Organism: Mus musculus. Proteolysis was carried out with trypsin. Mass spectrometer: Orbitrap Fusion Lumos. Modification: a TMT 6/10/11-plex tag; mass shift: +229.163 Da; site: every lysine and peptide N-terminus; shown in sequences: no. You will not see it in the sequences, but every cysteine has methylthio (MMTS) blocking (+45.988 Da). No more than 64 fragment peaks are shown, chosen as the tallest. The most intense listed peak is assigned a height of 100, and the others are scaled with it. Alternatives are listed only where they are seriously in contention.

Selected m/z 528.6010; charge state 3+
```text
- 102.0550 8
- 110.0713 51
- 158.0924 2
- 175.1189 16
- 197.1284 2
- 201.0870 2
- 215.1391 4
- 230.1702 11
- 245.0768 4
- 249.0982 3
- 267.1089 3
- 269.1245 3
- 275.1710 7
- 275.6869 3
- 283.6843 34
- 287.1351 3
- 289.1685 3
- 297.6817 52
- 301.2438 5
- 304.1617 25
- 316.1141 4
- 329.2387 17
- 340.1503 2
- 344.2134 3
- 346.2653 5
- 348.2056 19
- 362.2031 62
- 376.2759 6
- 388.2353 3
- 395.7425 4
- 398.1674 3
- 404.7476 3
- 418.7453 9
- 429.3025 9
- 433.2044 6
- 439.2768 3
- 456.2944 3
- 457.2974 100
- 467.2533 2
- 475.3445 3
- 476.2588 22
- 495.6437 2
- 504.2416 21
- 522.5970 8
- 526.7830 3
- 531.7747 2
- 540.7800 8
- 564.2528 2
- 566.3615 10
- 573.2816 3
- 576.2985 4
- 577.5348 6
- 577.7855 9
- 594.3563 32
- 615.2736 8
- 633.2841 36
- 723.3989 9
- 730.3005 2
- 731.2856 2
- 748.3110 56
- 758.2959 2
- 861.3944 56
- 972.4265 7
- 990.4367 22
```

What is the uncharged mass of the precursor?
Neutral mass: 1582.781 Da; formula: (m/z − 1.00728) × 3.

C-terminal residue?
That is arginine (R).

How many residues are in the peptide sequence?
The peptide has 11 residues.

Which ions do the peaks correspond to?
{"175.1189": "y1 +R", "304.1617": "y2 +E", "433.2044": "y3 +E", "504.2416": "y4 +A", "633.2841": "y5 +E", "748.3110": "y6 +D", "861.3944": "y7 +L", "990.4367": "y8 +E", "564.2528": "y9(2+) +H", "329.2387": "b1 +V", "457.2974": "b2 +Q", "594.3563": "b3 +H", "297.6817": "b3(2+)", "723.3989": "b4 +E", "362.2031": "b4(2+)", "418.7453": "b5(2+) +L", "476.2588": "b6(2+) +D", "540.7800": "b7(2+) +E", "576.2985": "b8(2+) +A", "158.0924": "y1-NH3", "287.1351": "y2-NH3", "615.2736": "y5-H2O", "730.3005": "y6-H2O", "731.2856": "y6-NH3", "972.4265": "y8-H2O", "289.1685": "b3-NH3(2+)", "467.2533": "b6-H2O(2+)", "531.7747": "b7-H2O(2+)", "301.2438": "a1", "429.3025": "a2", "566.3615": "a3", "522.5970": "parent-H2O(3+)", "201.0870": "internal EA", "245.0768": "internal DE", "249.0982": "internal HE-H2O", "267.1089": "internal HE", "316.1141": "internal DEA", "102.0550": "imm E", "110.0713": "imm H", "230.1702": "intact tag"}

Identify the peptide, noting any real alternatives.
VQHELDEAEER - high

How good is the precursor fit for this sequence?
The expected m/z is 528.6003, making the error +1.4 ppm.

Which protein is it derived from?
Myosin-6 (Myh6, Q02566), residues 1901 to 1911; it is shared, with other genes numbering 1.